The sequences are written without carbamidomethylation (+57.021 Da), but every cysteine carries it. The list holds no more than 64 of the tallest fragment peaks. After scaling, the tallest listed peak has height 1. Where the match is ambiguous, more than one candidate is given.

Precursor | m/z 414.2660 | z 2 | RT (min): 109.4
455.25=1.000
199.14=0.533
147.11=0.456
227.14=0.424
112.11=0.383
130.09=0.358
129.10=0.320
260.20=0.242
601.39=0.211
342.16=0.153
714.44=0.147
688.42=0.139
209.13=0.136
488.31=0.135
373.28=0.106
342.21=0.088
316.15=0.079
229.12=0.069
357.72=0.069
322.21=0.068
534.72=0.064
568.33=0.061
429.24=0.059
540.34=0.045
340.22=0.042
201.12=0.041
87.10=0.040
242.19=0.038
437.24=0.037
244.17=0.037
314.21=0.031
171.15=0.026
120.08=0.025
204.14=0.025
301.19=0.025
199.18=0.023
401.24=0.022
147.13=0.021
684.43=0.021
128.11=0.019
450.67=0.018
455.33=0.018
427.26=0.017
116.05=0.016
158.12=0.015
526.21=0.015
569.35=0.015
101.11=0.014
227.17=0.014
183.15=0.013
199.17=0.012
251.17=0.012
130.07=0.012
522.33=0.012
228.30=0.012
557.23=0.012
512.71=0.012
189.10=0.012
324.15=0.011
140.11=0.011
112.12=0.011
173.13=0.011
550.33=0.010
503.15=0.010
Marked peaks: 147.11 y_1; 260.20 y_2; 373.28 y_3; 488.31 y_4; 601.39 y_5; 688.42 y_6; 140.11 b_1; 227.14 b_2; 340.22 b_3; 455.25 b_4; 568.33 b_5; 129.10 y_1-H2O; 130.09 y_1-NH3; 242.19 y_2-H2O; 209.13 b_2-H2O; 322.21 b_3-H2O; 437.24 b_4-H2O; 112.11 a_1; 199.14 a_2; 427.26 a_4; 540.34 a_5; 173.13 internal-SL-CO; 201.12 internal-SL; 229.12 internal-LD; 316.15 internal-SLD; 342.21 internal-LDI; 429.24 internal-SLDI; 101.11 Imm-K
Peptide candidates:
#1 (+26.02)-ISLDILK (confidence 0.85)
Calculated mass: 826.5164 Da
Mass error: +1.3 ppm
Intensity explained: 83%
Cleavages seen: 6 of 6
Neutral mass: 826.517 Da

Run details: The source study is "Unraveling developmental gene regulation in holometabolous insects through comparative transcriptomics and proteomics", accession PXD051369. Species: Bombyx mori. Sample conditions: material: whole animal; time: pupa, day 3 post-pupation; stage: pupa. The enzyme used for digestion was trypsin. Note that the data were acquired on Orbitrap Exploris 480 with HCD fragmentation.